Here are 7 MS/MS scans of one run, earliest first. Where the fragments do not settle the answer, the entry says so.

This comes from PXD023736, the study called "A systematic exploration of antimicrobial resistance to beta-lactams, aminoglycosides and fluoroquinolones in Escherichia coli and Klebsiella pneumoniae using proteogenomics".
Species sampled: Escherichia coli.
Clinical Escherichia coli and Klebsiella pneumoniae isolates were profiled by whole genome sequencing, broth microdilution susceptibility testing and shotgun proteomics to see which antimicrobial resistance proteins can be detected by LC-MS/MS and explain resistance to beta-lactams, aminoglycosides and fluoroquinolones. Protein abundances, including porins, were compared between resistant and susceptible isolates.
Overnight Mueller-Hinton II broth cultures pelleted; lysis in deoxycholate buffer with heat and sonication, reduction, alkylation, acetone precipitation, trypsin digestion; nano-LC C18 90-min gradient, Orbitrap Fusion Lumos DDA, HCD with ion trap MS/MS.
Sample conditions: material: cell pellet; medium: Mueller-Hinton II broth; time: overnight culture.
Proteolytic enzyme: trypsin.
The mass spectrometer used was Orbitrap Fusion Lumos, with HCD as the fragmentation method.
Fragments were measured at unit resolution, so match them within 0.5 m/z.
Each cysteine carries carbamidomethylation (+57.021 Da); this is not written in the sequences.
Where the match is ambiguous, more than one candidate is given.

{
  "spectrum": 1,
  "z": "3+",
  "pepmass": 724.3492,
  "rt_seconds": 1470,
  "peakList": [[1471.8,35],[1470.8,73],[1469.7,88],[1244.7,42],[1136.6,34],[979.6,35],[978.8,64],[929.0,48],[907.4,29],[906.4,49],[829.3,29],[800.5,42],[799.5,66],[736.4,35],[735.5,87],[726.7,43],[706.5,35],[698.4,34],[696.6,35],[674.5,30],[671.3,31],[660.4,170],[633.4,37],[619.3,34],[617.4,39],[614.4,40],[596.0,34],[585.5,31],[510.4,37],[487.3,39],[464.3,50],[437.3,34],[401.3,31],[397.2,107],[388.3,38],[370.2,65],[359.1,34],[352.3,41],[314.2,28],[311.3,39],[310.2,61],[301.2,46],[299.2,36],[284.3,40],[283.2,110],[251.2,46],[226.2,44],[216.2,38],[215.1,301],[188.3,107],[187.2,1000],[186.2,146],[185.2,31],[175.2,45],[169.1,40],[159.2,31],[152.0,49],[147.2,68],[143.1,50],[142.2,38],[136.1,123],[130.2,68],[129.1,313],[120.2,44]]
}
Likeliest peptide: TIVSDGKPQTDNDTGMISYK as its M+1 isotope
Assignment confidence: strong, 90%
Other possibilities: none in contention
Backbone bonds with an ion: 10 of 19
Taxon: Escherichia coli
Precursor neutral mass: 2170.026 Da (M+1 peak)
Stretches of unproven order: T1-I2, D5-K7, P8-Q9, T10-T14, G15-M16
Assigned peaks:
ion	m/z
y(1)-H2O	129.1
Imm-Y	136.1
y(1)	147.2
a(2)	187.2
b(2)	215.1
y(2)	310.2
b(3)	314.2
y(3)	397.2
b(4)	401.3
y(4)	510.4
y(6)	698.4
y(13)^2+	735.5
y(17)^2+	929.0
y(11)	1244.7
y(13)	1469.7
y(13) 13C	1470.8

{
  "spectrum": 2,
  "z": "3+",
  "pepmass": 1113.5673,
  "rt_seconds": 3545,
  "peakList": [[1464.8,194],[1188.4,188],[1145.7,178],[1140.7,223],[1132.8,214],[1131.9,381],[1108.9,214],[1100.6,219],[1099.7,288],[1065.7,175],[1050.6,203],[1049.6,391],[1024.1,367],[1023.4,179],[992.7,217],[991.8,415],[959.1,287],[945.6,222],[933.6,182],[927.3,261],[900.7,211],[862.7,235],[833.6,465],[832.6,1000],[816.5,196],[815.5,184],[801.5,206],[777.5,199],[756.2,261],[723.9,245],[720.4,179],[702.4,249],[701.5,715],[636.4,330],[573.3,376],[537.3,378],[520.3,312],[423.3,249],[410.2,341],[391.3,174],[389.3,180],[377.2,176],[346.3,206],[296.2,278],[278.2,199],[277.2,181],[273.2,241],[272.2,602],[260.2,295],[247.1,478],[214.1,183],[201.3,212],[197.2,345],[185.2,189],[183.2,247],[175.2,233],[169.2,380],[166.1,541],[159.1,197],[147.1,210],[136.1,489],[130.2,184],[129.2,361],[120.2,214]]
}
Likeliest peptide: VM[Oxidation]VTSHLGRPTEGEYNEEFSLLPVVNYLK as its M+1 isotope
Assignment confidence: strong, 90%
Other possibilities: none in contention
Backbone bonds with an ion: 14 of 28
Taxon: Escherichia coli
Precursor neutral mass: 3337.680 Da (M+1 peak)
Stretches of unproven order: V1-M2, T4-E14, Y15-E17, P23-V24
Assigned peaks:
ion	m/z
Imm-F	120.2
y(1)-H2O	129.2
Imm-Y	136.1
y(1)	147.1
b(2)	247.1
y(2)	260.2
b(3)	346.3
y(3)	423.3
y(4)-NH3	520.3
y(4)	537.3
y(10)^2+	573.3
y(5)	636.4
b(14)^2+	756.2
y(7)-NH3	815.5
y(7)	832.6
y(7) 13C	833.6
y(8)	945.6
b(17)^2+	959.1
b(18)^2+	1023.4
b(20)^2+	1140.7
y(10)	1145.7

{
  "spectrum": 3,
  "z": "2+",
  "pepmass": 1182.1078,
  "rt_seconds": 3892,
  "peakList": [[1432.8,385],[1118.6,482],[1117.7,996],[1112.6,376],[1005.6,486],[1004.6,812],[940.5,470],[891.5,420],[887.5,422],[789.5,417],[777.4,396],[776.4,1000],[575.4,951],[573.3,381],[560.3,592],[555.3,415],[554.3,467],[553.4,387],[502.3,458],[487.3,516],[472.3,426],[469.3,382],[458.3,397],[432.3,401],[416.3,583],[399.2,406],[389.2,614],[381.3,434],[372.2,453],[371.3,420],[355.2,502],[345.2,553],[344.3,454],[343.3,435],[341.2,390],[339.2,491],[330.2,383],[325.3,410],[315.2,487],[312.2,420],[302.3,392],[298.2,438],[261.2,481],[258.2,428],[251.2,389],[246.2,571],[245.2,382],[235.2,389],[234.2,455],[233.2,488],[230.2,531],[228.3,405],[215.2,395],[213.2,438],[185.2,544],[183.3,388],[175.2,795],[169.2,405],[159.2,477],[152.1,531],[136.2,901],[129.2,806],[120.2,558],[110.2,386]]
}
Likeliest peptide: LGGDEFLVVSLNNENADISSLR as its M+1 isotope
Assignment confidence: weak, 55%
Other possibilities: none in contention
Precursor neutral mass: 2362.201 Da (M+1 peak)
Assigned peaks:
ion	m/z
Imm-F	120.2
y(1)	175.2
b(3)	228.3
b(4)-H2O	325.3
b(4)	343.3
b(5)	472.3
y(5)	575.4
y(9)	1004.6
y(9) 13C	1005.6
y(13)	1432.8

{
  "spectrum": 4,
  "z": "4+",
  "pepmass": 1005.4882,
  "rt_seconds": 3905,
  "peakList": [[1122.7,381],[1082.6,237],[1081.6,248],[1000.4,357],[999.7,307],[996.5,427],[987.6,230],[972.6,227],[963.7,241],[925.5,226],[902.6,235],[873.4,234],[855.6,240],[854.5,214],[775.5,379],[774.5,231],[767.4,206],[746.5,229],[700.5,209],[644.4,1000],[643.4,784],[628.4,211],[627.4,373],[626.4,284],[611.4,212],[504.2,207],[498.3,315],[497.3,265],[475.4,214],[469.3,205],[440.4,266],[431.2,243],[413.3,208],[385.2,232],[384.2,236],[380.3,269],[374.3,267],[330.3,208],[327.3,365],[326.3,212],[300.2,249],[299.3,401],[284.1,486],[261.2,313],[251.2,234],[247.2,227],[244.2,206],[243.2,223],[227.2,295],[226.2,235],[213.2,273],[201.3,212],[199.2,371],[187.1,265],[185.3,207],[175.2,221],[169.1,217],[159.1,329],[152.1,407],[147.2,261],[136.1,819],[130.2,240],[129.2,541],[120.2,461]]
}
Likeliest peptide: VGGIVANNTYPADFIYQNM[Oxidation]MIESNIIHAAHQNDVNK as its M+1 isotope
Assignment confidence: weak, 60%
Other possibilities: VGGIVANNTYPADFIYQNMM[Oxidation]IESN[Deamidated]IIHAAHQNDVNK [very weak, 5%]; VGGIVANNTYPADFIYQNM[Oxidation]MIESN[Deamidated]IIHAAHQNDVNK [very weak, 5%]; VGGIVANN[Deamidated]TYPADFIYQNM[Oxidation]MIESNIIHAAHQNDVNK [very weak, 5%]
Precursor neutral mass: 4017.924 Da (M+1 peak)
Assigned peaks for the first candidate:
ion	m/z
Imm-F	120.2
a(2) or y(1)-H2O	129.2
Imm-Y	136.1
y(1)	147.2
y(2)-H2O	243.2
y(2)	261.2
b(4)	327.3
y(4)	475.4
b(6)	497.3
b(7)	611.4
y(6)-NH3	700.5
y(20)^3+	775.5
y(7)	854.5
y(8)	925.5
y(9)	996.5

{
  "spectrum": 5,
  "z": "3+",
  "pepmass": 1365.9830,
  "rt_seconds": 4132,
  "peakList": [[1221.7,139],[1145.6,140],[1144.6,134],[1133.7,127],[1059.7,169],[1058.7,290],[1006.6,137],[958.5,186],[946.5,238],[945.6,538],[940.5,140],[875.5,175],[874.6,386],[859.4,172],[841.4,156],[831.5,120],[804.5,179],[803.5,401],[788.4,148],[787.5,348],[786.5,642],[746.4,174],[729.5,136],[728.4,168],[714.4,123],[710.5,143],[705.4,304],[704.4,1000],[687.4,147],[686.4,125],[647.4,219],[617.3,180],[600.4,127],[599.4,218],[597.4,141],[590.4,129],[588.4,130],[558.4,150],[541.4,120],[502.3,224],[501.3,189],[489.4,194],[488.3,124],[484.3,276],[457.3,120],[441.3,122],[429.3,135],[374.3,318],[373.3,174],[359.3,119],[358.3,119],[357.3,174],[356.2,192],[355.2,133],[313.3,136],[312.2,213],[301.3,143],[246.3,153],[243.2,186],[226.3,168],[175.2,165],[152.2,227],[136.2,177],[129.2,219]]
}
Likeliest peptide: EDKEDEIVTEEANSNTEEGLNQLATNYIAAVGGTDNLK as its M+1 isotope
Assignment confidence: moderate, 75%
Other possibilities: none in contention
Precursor neutral mass: 4094.927 Da (M+1 peak)
Assigned peaks:
ion	m/z
y(1)-H2O	129.2
Imm-Y	136.2
y(2)-NH3	243.2
b(3)-H2O	355.2
b(3)-NH3 or y(3)-H2O	356.2
b(3)	373.3
y(3)	374.3
b(4)-H2O	484.3
y(4)	489.4
b(4)	502.3
y(5)	590.4
b(5)-H2O	599.4
b(5)	617.3
y(6)	647.4
y(7)-H2O	686.4
y(7)-NH3	687.4
y(7)	704.4
y(7) 13C	705.4
b(6)-H2O	728.4
b(6)	746.4
y(8)-NH3 or b(14)-H2O^2+	786.5
y(8)	803.5
y(8) 13C	804.5
a(7)	831.5
b(7)-H2O	841.4
b(7)	859.4
y(9)	874.6
y(9) 13C	875.5
b(8)-H2O	940.5
y(10)	945.6
y(10) 13C	946.5
b(8)	958.5
y(11)	1058.7
y(11) 13C	1059.7
y(12)	1221.7

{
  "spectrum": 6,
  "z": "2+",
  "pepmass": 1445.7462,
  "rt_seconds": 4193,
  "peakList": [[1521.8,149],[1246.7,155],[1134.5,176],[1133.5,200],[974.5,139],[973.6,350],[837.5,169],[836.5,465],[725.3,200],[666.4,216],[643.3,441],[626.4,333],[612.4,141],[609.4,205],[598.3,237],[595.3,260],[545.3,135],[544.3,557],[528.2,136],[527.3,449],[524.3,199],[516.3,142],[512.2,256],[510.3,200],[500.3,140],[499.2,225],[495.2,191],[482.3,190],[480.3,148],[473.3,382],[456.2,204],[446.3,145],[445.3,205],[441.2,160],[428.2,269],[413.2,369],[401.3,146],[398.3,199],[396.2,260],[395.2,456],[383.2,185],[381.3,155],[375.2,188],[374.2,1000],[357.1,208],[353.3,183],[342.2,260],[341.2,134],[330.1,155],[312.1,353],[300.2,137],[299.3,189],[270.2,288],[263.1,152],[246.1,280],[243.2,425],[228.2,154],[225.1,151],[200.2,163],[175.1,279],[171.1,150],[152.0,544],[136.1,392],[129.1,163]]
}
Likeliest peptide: MNQVAVVIGGGQTLGAFLCHGLAAEGYR as its M+1 isotope
Assignment confidence: strong, 90%
Other possibilities: none in contention
Backbone bonds with an ion: 15 of 27
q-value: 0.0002
Taxon: Escherichia coli
Precursor neutral mass: 2889.478 Da (M+1 peak)
Stretches of unproven order: M1-N2, V7-L14, G15-F17, G21-L22, G26-Y27
Assigned peaks:
ion	m/z
Imm-Y	136.1
y(1)	175.1
b(2)-H2O	228.2
b(2)	246.1
b(3)-NH3	357.1
b(3)	374.2
b(3) 13C	375.2
y(3)	395.2
a(4)	445.3
b(4)-NH3	456.2
b(4)	473.3
a(5)	516.3
y(4)	524.3
b(5)-NH3	527.3
b(5)-NH3 13C	528.2
b(5)	544.3
b(5) 13C	545.3
y(5)	595.3
b(6)-NH3	626.4
b(6)	643.3
y(6)	666.4
b(7)-NH3	725.3
y(8)	836.5
y(9)	973.6
y(9) 13C	974.5
y(10)	1133.5
y(10) 13C	1134.5
y(11)	1246.7
y(14)	1521.8

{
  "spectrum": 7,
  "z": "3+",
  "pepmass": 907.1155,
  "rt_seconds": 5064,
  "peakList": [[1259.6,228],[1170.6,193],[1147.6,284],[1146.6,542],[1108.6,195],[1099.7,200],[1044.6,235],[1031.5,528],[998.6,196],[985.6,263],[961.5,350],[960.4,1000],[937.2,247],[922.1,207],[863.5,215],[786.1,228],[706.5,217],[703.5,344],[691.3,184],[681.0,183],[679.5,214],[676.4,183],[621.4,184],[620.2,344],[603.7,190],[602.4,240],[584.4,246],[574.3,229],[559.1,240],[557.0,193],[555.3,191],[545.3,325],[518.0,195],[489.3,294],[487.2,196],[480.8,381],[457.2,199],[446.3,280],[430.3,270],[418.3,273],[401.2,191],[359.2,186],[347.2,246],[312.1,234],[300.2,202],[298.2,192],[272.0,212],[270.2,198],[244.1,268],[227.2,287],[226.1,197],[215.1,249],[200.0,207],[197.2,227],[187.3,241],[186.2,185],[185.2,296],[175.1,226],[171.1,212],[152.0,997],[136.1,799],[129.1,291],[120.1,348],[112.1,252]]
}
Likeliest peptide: unknown
Precursor neutral mass: 2718.325 Da